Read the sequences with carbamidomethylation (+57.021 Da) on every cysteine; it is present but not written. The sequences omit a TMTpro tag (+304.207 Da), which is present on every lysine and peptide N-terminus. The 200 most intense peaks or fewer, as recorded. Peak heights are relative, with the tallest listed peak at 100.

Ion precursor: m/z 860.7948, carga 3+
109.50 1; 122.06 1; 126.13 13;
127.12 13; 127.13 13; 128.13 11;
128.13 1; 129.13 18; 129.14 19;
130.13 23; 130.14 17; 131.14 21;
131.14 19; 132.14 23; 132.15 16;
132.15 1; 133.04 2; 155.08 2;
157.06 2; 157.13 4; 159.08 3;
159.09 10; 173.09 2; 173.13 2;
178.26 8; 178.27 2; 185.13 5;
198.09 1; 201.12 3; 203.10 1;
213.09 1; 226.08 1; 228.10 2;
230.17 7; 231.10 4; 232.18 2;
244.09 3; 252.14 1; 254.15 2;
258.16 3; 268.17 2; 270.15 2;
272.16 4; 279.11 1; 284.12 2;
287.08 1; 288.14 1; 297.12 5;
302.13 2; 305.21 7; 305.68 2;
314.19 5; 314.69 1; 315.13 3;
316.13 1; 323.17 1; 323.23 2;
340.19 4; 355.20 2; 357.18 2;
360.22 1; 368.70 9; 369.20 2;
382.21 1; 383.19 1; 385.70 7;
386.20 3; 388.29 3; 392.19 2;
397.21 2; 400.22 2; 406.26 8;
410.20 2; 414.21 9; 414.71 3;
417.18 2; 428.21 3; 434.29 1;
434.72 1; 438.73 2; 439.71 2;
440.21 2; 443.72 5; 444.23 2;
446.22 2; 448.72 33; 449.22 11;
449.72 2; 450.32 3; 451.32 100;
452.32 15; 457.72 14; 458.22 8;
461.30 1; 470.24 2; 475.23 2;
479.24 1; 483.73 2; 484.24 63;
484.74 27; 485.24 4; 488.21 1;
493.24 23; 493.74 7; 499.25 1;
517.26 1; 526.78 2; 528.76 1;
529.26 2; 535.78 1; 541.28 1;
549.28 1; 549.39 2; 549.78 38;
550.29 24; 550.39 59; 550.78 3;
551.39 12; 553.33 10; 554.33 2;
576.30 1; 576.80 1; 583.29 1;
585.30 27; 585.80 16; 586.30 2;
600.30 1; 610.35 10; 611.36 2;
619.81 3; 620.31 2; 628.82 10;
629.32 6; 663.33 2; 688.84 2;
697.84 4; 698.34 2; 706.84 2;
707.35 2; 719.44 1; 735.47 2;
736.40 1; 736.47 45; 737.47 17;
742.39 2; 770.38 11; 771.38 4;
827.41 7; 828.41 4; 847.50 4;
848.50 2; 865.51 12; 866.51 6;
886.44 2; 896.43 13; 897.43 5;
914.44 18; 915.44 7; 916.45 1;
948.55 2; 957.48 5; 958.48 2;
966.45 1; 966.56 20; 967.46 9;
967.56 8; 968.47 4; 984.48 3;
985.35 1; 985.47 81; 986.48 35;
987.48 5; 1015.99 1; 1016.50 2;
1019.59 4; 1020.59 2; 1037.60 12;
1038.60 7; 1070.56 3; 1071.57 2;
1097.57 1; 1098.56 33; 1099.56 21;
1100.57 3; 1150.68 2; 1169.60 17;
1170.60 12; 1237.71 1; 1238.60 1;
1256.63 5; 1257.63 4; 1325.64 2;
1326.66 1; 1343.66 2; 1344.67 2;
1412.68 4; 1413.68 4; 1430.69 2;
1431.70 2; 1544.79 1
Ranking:
1. TFGCGSAIASSSLATEWVK (prob. 0.99)
Chemical formula: C102[13C]14H184N24[15N]4O35S
Mass error: +2.9 ppm
Share of listed intensity explained: 65%
Protein: Iron-sulfur cluster assembly enzyme ISCU (Iscu, Q9D7P6)
Taxon: Mus musculus
Neutral mass: 2579.363 Da
Order not shown by the fragments: none
Interpreted peaks: y1 (451.32) | y2 (550.39) | y3 (736.47) | y4 (865.51) | y5 (966.56) | y6 (1037.60) | y7 (1150.68) | y8 (1237.71) | b1 (406.26) | b2 (553.33) | b3 (610.35) | b4 (770.38) | b5 (827.41) | b6 (914.44) | b7 (985.47) | b8 (1098.56) | b9 (1169.60) | b10 (1256.63) | b11 (1343.66) | b12 (1430.69) | y1-NH3 (434.29) | y3-NH3 (719.44) | y3-NH3²⁺ (360.22) | y4-H2O (847.50) | y5-H2O (948.55) | y6-H2O (1019.59) | b6-H2O (896.43) | b7-H2O (967.46) | b11-H2O (1325.64) | b12-H2O (1412.68) | a4 (742.39) | a6 (886.44) | a7 (957.48) | a8 (1070.56) | internal AT-H2O (155.08) | internal AI-CO (157.13) | internal SA (159.08) | internal AT (173.09) | internal SL-CO (173.13) | internal AI (185.13) | internal SL (201.12) | internal TE-CO (203.10) | internal TE-H2O (213.09) | internal TE (231.10) | internal SAI-H2O (254.15) | internal SAI (272.16) | internal ATE-H2O (284.12) | internal EW-CO (288.14) | internal ATE (302.13) | internal EW (316.13) | internal TEW (417.18) | internal ATEW (488.21) | Imm-C(cam) (133.04) | Imm-W (159.09) | whole tag (305.21) | reporter ion (126.13) | reporter ion (127.12) | reporter ion (127.13) | reporter ion (128.13) | reporter ion (128.13) | reporter ion (129.13) | reporter ion (129.14) | reporter ion (130.13) | reporter ion (130.14) | reporter ion (131.14) | reporter ion (131.14) | reporter ion (132.14) | reporter ion (132.15) | reporter ion (132.15) | y1+i (452.32) | y2+i (551.39) | b2+i (554.33) | b3+i (611.36) | y3+i (737.47) | b4+i (771.38) | b5+i (828.41) | y4-H2O+i (848.50) | y4+i (866.51) | b6-H2O+i (897.43) | b6+i (915.44) | b6+2i (916.45) | a7+i (958.48) | y5+i (967.56) | b7-H2O+i (968.47) | b7+i (986.48) | b7+2i (987.48) | y6-H2O+i (1020.59) | y6+i (1038.60) | a8+i (1071.57) | b8+i (1099.56) | b8+2i (1100.57) | b9+i (1170.60) | b10+i (1257.63) | b11-H2O+i (1326.66) | b11+i (1344.67) | b12-H2O+i (1413.68) | b12+i (1431.70)

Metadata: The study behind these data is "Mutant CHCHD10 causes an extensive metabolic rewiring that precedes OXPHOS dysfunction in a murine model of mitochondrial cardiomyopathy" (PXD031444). Sample origin: Mus musculus. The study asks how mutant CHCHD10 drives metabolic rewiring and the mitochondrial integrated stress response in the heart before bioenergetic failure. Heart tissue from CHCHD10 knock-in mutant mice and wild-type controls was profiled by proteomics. The sample: material: heart. Proteolysis: trypsin. Precursors were fragmented using HCD; instrument: Orbitrap Fusion Lumos.